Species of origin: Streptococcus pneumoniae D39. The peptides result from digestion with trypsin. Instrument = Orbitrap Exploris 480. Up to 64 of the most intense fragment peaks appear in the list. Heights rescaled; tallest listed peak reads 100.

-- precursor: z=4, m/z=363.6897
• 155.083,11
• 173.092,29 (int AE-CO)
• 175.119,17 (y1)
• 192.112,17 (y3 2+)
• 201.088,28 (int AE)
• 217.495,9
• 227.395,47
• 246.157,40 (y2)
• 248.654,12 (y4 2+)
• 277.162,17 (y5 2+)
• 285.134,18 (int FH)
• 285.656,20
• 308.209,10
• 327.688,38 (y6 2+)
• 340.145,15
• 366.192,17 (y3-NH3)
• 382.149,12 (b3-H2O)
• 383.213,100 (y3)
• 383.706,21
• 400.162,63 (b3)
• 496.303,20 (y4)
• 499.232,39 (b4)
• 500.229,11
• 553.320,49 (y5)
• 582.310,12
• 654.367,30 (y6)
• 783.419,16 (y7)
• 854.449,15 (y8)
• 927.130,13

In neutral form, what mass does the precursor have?
Taking the proton mass 1.00728 off the m/z and then multiplying by 4 gives 1450.730 Da.

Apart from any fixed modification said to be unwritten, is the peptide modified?
No modifications to list.

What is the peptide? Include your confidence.
DFHVVAETGIHAR [secure, 99%]

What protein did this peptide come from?
Phosphocarrier protein HPr (ptsH, A0A0H2ZP52), residues 5 to 17.

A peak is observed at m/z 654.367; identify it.
m/z 654.367 is y6: the last 6 residues (TGIHAR), charge 1+.